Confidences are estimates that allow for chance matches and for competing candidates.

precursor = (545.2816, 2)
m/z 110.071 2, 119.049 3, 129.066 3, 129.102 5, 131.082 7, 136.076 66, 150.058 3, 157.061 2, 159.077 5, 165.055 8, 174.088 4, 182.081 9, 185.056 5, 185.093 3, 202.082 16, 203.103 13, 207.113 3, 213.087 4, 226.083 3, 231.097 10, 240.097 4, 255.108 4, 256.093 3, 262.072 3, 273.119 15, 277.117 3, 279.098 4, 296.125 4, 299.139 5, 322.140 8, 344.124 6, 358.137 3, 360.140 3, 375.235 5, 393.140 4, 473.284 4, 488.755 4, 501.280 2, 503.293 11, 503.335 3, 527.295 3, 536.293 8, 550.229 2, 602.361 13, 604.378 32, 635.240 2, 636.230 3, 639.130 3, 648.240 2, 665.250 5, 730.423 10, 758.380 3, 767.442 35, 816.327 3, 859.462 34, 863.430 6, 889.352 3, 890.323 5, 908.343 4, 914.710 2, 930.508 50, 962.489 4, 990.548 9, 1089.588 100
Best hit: TEEQVQRSL (prob. 99%)
PTMs: none; Formula: C44H76N14O18; Error: +2.2 ppm; Matched intensity: 17%; Backbone bonds with an ion: 5 of 8; Source protein: Epiplakin (EPPK1, P58107); Location: 1124-1132; Measured neutral mass: 1088.549 Da; Order taken from the database: T1-E2, R7-L9
Peaks accounted for: 203.103 -> a2, 213.087 -> b2-H2O, 231.097 -> b2, 360.140 -> b3, 375.235 -> y3, 503.293 -> y4, 602.361 -> y5, 730.423 -> y6, 859.462 -> y7

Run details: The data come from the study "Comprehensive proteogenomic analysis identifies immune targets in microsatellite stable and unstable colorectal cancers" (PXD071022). Taxonomy: Homo sapiens. Sample conditions: material: primary tumor tissue (large intestine); clinical group: colorectal adenocarcinoma; extract: HLA class I peptides (W6/32 immunoprecipitation). Peptides analyzed as is, no protease digest. Source instrument: Orbitrap Ascend.